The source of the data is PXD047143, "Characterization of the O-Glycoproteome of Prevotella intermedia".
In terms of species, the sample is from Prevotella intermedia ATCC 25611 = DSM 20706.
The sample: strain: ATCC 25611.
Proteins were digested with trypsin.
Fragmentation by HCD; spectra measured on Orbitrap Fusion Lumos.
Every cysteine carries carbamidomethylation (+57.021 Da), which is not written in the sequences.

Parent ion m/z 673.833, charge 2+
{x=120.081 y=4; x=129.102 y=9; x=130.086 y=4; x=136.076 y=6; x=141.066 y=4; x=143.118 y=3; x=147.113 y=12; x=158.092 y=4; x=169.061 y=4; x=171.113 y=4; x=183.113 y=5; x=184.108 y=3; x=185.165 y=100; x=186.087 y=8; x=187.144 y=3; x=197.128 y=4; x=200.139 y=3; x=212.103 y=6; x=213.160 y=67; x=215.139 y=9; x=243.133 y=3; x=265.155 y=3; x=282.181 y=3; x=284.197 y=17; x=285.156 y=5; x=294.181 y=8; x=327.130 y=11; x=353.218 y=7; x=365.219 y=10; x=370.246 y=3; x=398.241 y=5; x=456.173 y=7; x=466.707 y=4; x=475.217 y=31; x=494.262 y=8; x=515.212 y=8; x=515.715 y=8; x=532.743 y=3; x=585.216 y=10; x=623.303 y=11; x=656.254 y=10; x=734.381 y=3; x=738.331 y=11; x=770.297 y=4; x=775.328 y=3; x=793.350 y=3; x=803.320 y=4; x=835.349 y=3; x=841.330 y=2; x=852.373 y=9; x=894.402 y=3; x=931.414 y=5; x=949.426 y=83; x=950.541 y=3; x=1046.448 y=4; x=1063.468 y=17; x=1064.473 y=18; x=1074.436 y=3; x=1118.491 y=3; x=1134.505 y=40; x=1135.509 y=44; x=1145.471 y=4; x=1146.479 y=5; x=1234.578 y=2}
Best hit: LVANPNDEEAFK
Confidence: 99%
Modifications: none; Chemical formula: C59H91N15O21; Theoretical neutral mass: 1345.6514 Da; Share of listed intensity explained: 84%; Observed mass: 1345.651 Da
Peak assignments: [(120.081, "imm. F"), (129.102, "y1-H2O+"), (130.086, "y1-NH3+"), (143.118, "int. VA-CO"), (147.113, "y1+"), (158.092, "int. AN-CO"), (171.113, "int. VA"), (184.108, "int. NP-CO"), (185.165, "a2+"), (186.087, "int. AN"), (212.103, "int. NP"), (213.160, "b2+"), (284.197, "b3+"), (285.156, "int. VAN"), (294.181, "y2+"), (327.130, "int. PND"), (365.219, "y3+"), (370.246, "a4+"), (398.241, "b4+"), (456.173, "int. PNDE"), (466.707, "y8-NH3++"), (475.217, "y8++"), (494.262, "y4+"), (585.216, "int. PNDEE"), (623.303, "y5+"), (656.254, "int. PNDEEA"), (738.331, "y6+"), (835.349, "y7-NH3+"), (852.373, "y7+"), (931.414, "y8-H2O+"), (949.426, "y8+"), (1046.448, "y9-NH3+"), (1063.468, "y9+"), (1064.473, "y9+ isotope"), (1134.505, "y10+"), (1135.509, "y10+ isotope")]